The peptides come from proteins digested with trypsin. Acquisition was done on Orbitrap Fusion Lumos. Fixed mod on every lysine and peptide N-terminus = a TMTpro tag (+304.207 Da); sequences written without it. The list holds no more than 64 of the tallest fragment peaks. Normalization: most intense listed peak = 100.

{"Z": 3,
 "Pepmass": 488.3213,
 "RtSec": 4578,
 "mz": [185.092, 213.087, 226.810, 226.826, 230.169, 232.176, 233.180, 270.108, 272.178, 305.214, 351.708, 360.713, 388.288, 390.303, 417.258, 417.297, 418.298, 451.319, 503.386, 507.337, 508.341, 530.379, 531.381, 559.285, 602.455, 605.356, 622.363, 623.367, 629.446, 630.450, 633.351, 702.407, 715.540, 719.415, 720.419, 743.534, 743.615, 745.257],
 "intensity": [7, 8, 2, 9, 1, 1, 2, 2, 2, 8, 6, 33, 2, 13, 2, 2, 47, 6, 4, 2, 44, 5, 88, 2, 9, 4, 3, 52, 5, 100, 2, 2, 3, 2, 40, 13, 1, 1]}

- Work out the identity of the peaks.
  internal PN(deam)-CO	185.092
internal PN(deam)	213.087
internal PN(deam)G	270.108
tag ion	305.214
y4 2+	360.713
a1	390.303
y5 2+	417.258
b1	418.298
y1	451.319
a2	503.386
y2	508.341
b2	531.381
a3	602.455
y3-H2O	605.356
y3	623.367
b3	630.450
y4-H2O	702.407
a4	715.540
y4	720.419
b4	743.534

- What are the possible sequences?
  - IIVIPN(deam)GK (almost certain, 99%)

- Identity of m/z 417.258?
  Ion: y5 2+. m/z: 417.258. Corresponds to the last 5 residues (IPNGK), charge 2+.

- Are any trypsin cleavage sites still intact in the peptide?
  No, none.